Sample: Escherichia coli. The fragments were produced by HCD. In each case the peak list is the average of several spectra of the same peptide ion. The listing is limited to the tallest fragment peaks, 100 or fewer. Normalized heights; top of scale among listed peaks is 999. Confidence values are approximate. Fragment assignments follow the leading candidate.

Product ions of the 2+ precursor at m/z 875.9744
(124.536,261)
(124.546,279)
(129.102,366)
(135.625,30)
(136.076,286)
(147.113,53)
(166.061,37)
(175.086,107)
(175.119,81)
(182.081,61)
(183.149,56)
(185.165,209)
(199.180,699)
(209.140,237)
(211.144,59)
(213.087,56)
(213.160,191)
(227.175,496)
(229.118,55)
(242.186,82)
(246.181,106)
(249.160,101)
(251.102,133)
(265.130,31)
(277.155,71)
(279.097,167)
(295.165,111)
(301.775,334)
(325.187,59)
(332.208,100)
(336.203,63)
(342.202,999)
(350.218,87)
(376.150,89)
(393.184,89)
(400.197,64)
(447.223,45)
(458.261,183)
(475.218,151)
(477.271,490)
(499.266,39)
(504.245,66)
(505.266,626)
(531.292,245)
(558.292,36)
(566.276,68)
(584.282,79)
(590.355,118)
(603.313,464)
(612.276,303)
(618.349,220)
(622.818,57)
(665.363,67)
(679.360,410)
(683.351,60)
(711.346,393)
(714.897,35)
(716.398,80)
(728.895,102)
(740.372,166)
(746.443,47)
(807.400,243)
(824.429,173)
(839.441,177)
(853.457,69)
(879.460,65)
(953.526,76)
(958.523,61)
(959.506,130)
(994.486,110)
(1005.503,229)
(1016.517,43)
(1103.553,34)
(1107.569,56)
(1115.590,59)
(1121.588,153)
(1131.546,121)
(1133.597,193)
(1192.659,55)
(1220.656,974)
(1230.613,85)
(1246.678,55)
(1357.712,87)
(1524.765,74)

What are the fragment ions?
182.08 (y1 +Y) | 295.17 (y2 +L) | 531.29 (y4 +HV) | 1005.50 (y8) | 1133.60 (y9 +K) | 1246.68 (y10 +I) | 1524.77 (y12 +DY) | 227.18 (b2 +IL) | 342.20 (b3 +D) | 505.27 (b4 +Y) | 618.35 (b5 +I) | 746.44 (b6 +K) | 958.52 (b8 +PD) | 1121.59 (b9 +Y) | 1220.66 (b10 +V) | 1357.71 (b11 +H) | 679.36 (b11^2) | 728.90 (b12^2 +V) | 277.16 (y2-18) | 1115.59 (y9-18) | 558.29 (y9-18^2) | 199.18 (a2) | 477.27 (a4) | 590.36 (a5) | 1192.66 (a10) | 185.17 (internal VL-28) | 213.09 (internal PD) | 213.16 (internal VL) | 229.12 (internal LD) | 242.19 (internal IK) | 251.10 (internal DY-28) | 279.10 (internal DY) | 336.20 (internal VHV) | 350.22 (internal HVL) | 376.15 (internal PDY) | 400.20 (internal YVH) | 475.22 (internal PDYV) | 499.27 (internal YVHV) | 504.25 (internal KPDY) | 612.28 (internal PDYVH) | 711.35 (internal PDYVHV) | 136.08 (immonium Y)

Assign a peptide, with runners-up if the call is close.
ILDYIKPDYVHVLY
Certainty: 0.99
Lower-ranked matches: none close

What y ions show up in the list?
y1, y2, y4, y8, y9, y10 and y12.

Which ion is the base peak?
Ion b3 is the peak at m/z 342.202: the first 3 residues (ILD), charge 1+.

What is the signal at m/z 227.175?
m/z 227.175 represents b2, namely the first 2 residues (IL), charge 1+.